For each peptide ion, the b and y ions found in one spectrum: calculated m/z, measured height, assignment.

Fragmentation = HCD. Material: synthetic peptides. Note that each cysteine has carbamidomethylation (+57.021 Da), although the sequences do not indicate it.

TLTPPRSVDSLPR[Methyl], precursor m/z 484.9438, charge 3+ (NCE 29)
189.135 , 2 <y1>;
215.139 , 17 <b2>;
286.187 , 2 <y2>;
316.187 , 4 <b3>;
486.303 , 9 <y4>;
520.796 , 19 <y9^2>;
569.322 , 71 <y10^2>;
601.330 , 2 <y5>;
619.846 , 100 <y11^2>;
676.388 , 3 <y12^2>;
787.431 , 1 <y7>

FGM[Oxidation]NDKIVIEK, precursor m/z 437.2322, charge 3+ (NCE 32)
147.113 , 54 <y1>;
205.097 , 15 <b2>;
244.658 , 6 <y4^2>;
276.155 , 70 <y2>;
352.133 , 12 <b3>;
389.239 , 78 <y3>;
488.308 , 100 <y4>;
553.300 , 12 <y9^2>;
601.392 , 30 <y5>;
709.297 , 21 <b6>;
729.487 , 5 <y6>;
822.381 , 9 <b7>;
844.514 , 5 <y7>;
921.450 , 5 <b8>

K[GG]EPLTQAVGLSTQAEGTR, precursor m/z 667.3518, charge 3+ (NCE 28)
175.119 , 5 <y1>;
276.167 , 1 <y2>;
331.167 , 2 <y6^2>;
333.188 , 19 <y3>;
342.190 , 3 <b5^2>;
372.188 , 17 <b2>;
381.691 , 3 <y7^2>;
406.219 , 16 <b6^2>;
441.738 , 29 <b7^2>;
462.231 , 16 <y4>;
481.749 , 2 <y9^2>;
491.272 , 8 <b8^2>;
510.259 , 2 <y10^2>;
519.783 , 13 <b9^2>;
533.268 , 33 <y5>;
559.794 , 2 <y11^2>;
576.325 , 3 <b10^2>;
582.325 , 12 <b4>;
619.841 , 2 <b11^2>;
661.326 , 32 <y6>;
683.372 , 9 <b5>;
762.374 , 45 <y7>;
811.431 , 21 <b6>;
814.934 , 3 <y16^2>;
849.406 , 83 <y8>;
882.468 , 53 <b7>;
962.490 , 19 <y9>;
981.536 , 15 <b8>;
1019.512 , 100 <y10>;
1038.558 , 31 <b9>;
1118.580 , 15 <y11>;
1151.642 , 7 <b10>;
1189.617 , 7 <y12>;
1238.674 , 2 <b11>